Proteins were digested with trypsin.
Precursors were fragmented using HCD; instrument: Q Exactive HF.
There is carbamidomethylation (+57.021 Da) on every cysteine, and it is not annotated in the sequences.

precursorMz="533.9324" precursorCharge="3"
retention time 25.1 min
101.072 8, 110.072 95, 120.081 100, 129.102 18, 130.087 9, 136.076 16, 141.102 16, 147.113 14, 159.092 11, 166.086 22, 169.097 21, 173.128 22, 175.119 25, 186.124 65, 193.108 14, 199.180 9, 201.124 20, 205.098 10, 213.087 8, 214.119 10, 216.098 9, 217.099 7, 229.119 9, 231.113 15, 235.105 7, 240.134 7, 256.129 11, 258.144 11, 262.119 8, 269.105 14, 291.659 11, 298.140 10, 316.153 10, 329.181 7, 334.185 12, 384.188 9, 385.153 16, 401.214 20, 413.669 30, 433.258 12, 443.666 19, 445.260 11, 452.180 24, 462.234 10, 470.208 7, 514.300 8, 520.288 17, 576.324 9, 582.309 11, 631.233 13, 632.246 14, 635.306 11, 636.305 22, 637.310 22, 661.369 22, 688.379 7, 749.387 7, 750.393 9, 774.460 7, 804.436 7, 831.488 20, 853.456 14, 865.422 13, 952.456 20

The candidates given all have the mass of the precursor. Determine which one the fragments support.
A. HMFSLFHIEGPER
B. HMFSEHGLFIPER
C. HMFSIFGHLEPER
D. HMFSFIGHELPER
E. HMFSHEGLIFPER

Answer B: HMFSEHGLFIPER.

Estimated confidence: 0.90
Annotation: {"175.12": "y1", "401.21": "y3", "514.30": "y4", "661.37": "y5", "774.46": "y6", "831.49": "y7", "269.11": "b2", "632.25": "b5", "385.15": "b6 2+", "413.67": "b7 2+", "470.21": "b8 2+", "384.19": "y3-NH3", "110.07": "immonium H", "120.08": "immonium F"}